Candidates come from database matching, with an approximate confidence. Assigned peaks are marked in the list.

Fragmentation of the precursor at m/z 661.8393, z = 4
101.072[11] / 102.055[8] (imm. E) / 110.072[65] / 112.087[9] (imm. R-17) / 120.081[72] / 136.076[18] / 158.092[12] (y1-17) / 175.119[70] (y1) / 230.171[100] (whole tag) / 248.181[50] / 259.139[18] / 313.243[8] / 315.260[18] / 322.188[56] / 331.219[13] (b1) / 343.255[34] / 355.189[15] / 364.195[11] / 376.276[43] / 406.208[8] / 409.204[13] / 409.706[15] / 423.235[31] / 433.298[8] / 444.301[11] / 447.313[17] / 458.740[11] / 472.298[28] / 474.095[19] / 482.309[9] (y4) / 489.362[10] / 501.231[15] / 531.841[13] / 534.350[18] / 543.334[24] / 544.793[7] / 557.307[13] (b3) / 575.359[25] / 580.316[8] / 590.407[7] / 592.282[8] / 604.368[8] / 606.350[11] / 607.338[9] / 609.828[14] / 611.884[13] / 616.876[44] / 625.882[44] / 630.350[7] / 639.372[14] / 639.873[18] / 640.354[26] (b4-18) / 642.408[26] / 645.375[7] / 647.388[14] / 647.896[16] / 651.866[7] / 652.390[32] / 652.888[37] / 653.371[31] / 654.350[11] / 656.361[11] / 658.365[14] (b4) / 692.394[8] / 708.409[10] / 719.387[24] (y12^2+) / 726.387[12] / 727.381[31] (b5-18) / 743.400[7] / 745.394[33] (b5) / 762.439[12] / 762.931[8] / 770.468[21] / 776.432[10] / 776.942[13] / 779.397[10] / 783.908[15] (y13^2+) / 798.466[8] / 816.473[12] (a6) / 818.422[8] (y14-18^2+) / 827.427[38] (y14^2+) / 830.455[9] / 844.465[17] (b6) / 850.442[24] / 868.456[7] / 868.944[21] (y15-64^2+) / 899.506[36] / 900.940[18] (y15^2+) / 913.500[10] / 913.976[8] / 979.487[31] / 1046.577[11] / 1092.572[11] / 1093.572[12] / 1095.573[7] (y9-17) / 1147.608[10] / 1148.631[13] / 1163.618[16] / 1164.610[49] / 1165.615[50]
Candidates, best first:
  [TMT6plex]-TPETSVM[Oxidation]SEDPISNLC[Carbamidomethyl]RPPLR | 99%
Modifications: a TMT 6/10/11-plex tag on the N-terminus, oxidation on M7 and carbamidomethylation on C16
Calculated mass: 2643.3199 Da
Explained intensity: 25%
Protein match: Torsin-1A-interacting protein 1 (Tor1aip1, Q5PQX1)
Position in protein: 182-202
Organism: Rattus norvegicus
Observed mass: 2643.328 Da
Probably mixed in: [TMT6plex]-IEAVQEFTR (2+), giving 423.24 = y3, 472.30 = b2, 543.33 = b3, 642.41 = b4, 770.47 = b5, 850.44 = y7, 899.51 = b6, 979.49 = y8, 1046.58 = b7

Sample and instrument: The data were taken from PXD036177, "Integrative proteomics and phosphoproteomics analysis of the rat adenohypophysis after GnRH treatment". Organism: Rattus norvegicus. The sample: material: adenohypophysis; multiplexed conditions: negative control and GnRH (gonadorelin) treated. Protein cleavage by trypsin. The instrument was Q Exactive HF, and the fragmentation method was HCD.